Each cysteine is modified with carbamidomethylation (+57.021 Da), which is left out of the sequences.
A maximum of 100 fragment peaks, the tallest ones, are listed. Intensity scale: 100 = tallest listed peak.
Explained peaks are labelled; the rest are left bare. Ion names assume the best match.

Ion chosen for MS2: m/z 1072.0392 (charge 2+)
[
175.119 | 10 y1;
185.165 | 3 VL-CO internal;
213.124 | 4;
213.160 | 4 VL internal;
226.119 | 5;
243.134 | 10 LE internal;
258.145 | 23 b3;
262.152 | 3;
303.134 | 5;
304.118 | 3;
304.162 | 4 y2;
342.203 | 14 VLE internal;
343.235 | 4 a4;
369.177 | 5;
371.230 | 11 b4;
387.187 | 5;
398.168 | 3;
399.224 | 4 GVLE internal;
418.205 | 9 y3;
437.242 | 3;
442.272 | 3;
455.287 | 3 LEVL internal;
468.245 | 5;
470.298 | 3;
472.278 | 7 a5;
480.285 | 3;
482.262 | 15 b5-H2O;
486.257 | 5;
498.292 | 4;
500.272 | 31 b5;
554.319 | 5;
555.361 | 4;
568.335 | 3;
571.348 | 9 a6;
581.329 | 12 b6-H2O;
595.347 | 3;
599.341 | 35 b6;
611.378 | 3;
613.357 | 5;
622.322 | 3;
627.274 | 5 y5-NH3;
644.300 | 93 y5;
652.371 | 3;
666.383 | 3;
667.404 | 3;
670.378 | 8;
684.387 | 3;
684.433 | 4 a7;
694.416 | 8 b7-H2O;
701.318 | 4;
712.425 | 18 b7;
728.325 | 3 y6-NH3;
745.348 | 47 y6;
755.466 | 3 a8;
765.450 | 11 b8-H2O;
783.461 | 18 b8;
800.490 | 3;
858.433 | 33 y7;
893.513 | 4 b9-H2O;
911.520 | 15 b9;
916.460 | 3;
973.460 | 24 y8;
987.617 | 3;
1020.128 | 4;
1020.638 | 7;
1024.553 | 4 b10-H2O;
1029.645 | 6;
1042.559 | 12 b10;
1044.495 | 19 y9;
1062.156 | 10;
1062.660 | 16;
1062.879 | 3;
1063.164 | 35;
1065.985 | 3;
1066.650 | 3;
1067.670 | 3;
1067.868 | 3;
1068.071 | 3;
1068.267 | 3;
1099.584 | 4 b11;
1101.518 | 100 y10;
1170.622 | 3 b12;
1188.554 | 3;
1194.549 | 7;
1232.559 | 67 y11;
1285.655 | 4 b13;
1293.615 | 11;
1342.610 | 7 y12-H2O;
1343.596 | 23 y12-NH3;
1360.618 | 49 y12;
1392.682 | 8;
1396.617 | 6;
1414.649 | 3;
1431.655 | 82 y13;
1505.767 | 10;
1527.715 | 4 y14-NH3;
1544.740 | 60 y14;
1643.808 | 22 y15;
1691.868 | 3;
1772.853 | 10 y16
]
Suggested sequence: TGVLEVLAQMGADITPENER
Match probability: 99%
PTMs: none
Formula: C90H151N25O33S
Calculated monoisotopic mass: 2142.0627 Da
Error: +0.5 ppm
Share of listed intensity explained: 78%
Backbone bonds with an ion: 16 of 19
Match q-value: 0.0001
Protein match: 3-phosphoshikimate 1-carboxyvinyltransferase (aroA, Q59975)
Neutral mass: 2142.064 Da
Order not shown by the fragments: T1-V3, P16-E17

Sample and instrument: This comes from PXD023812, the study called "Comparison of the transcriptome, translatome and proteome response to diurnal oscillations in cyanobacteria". Organism(s): Synechocystis sp. PCC 6803 substr. GT-I. The sample: strain: PCC 6803 substrain GT-I; material: cells; medium: BG-11; setting: turbidostat photobioreactor, artificial day-night light regime, 7% CO2. Peptides were produced with trypsin as the protease. Instrument = Q Exactive HF; fragmentation = HCD.